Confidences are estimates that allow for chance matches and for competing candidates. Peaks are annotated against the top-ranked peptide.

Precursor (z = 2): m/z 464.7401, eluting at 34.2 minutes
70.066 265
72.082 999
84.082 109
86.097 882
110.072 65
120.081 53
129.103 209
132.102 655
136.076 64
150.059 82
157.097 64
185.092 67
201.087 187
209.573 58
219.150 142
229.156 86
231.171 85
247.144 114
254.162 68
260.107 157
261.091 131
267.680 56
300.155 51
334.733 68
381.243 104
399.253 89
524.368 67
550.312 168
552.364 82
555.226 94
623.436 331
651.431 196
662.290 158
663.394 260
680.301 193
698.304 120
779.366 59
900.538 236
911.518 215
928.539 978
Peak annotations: 72.082 (immonium V), 86.097 (immonium L/I), 132.102 (y1), 70.066 (immonium P), 680.301 (b7-H2O), 698.304 (b7), 231.171 (y2), 185.092 (b2), 110.072 (immonium H), 157.097 (a2), 779.366 (b8-H2O)
Likeliest peptide: SPHSTTSVI (more likely than not, 80%)

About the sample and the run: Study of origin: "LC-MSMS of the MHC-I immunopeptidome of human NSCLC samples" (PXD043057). This one is from Homo sapiens. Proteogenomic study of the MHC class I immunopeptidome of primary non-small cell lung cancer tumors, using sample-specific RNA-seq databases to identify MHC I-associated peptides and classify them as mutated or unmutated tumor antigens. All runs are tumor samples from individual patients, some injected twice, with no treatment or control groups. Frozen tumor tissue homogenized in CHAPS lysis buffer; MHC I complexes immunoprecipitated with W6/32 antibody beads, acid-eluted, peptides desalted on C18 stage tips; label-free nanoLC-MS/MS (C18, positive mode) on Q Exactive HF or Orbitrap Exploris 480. Sample conditions: material: lung tumor tissue; clinical group: non-small cell lung carcinoma; extract: MHC class I immunoprecipitation (W6/32), eluted peptides. Digestion: none; peptides measured without protease treatment.